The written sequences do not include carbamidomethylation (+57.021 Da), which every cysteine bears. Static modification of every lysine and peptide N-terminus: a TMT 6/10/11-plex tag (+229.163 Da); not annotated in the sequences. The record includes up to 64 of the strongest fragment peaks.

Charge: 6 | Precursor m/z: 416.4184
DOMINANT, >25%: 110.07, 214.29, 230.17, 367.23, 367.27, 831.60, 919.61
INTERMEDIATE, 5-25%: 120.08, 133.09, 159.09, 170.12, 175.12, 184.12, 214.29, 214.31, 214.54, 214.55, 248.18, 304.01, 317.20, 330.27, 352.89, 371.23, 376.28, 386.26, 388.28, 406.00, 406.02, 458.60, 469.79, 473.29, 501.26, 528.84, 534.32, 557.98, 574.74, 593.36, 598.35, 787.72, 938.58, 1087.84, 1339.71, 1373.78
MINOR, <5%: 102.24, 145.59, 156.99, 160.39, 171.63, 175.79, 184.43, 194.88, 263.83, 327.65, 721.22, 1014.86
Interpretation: HVKDEQIEHWKK
How sure: 0.99
Molecular formula: C103[13C]16H189N25[15N]4O28
Calculated monoisotopic mass: 2492.4675 Da
Mass error: -0.3 ppm
Share of listed intensity explained: 45%
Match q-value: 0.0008
Residues whose order the peaks leave open: V2-D4
Peak labels: whole tag (230.17), H immonium (110.07), y3+ (919.61), b1+ (367.23), y2++ (367.27), y4++ (528.84), b4+ (938.58), W immonium (159.09), y5++ (593.36), y1+ (376.28), b4++ (469.79), b1++ (184.12), b5++ (534.32), y4+++ (352.89), b6++ (598.35)

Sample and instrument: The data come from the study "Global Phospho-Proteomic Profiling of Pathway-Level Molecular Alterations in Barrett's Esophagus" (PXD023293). Derived from Homo sapiens. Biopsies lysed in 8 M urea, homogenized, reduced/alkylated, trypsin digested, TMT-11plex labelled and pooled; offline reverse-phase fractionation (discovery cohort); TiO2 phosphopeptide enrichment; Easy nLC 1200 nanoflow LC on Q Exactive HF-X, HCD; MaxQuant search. Experimental condition: material: esophageal biopsy; multiplexed: Barrett's esophagus, paired adjacent normal and non-Barrett's control biopsies. The proteins were cleaved with trypsin. Data were collected on Q Exactive HF-X. Note that fragments of known charge are reported as if singly charged.